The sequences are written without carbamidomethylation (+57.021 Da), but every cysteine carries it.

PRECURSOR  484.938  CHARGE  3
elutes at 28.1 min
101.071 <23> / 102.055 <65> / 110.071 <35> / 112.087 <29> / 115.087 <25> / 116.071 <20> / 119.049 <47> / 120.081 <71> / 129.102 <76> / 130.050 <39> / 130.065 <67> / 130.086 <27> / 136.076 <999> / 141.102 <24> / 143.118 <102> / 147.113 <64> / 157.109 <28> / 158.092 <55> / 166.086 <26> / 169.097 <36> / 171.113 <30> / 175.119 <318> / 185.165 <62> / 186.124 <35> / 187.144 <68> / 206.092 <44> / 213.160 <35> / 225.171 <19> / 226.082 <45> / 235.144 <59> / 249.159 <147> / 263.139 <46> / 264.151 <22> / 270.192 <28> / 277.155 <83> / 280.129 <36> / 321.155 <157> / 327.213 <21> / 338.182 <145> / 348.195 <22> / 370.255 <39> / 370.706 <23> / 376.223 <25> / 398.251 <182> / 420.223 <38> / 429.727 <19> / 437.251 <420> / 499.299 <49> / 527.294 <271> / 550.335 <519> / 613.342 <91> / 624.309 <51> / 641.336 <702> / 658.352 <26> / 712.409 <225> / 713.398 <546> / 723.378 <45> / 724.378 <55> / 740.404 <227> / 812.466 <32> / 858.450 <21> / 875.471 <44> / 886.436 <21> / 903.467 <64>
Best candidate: RLGAENVYIVYR
ID confidence: almost certain
Other candidates: none close
Modifications: none
Monoisotopic mass: 1451.7885 Da
Share of listed intensity explained: 86%
Bonds covered: 10 of 11
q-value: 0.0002
Measured neutral mass: 1451.792 Da
Order not fixed by the main ion series: R1-L2
Assigned peaks: 102.055 = imm E, 112.087 = imm R-17, 136.076 = imm Y, 143.118 = internal LG-28, 157.109 = y(1)-18, 158.092 = y(1)-17, 171.113 = internal LG, 175.119 = y(1), 185.165 = internal IV-28, 213.160 = internal IV, 235.144 = internal VY-28, 249.159 = internal YI-28, 263.139 = internal VY, 264.151 = b(5)^2+, 270.192 = b(2), 277.155 = internal YI, 321.155 = y(2)-17, 327.213 = b(3), 338.182 = y(2), 370.255 = a(4), 370.706 = b(7)^2+, 376.223 = internal VYI, 398.251 = b(4), 420.223 = y(3)-17, 437.251 = y(3), 499.299 = a(5), 527.294 = b(5), 550.335 = y(4), 613.342 = a(6), 624.309 = b(6)-17, 641.336 = b(6), 712.409 = a(7), 713.398 = y(5), 723.378 = b(7)-17, 740.404 = b(7), 812.466 = y(6), 875.471 = a(8), 886.436 = b(8)-17, 903.467 = b(8)

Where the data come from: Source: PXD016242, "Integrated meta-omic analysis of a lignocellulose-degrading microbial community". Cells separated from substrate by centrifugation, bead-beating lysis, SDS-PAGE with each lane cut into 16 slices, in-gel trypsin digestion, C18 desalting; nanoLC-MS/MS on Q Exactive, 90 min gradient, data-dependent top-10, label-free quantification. Recorded for this sample: organism: SEM1b microbial consortium (Ruminiclostridium thermocellum, Coprothermobacter proteolyticus, Methanothermobacter thermautotrophicus and others); material: cells from culture; medium: spruce cellulose medium; time: 23 h. Proteolysis: trypsin. Acquisition details: instrument Q Exactive, fragmentation HCD.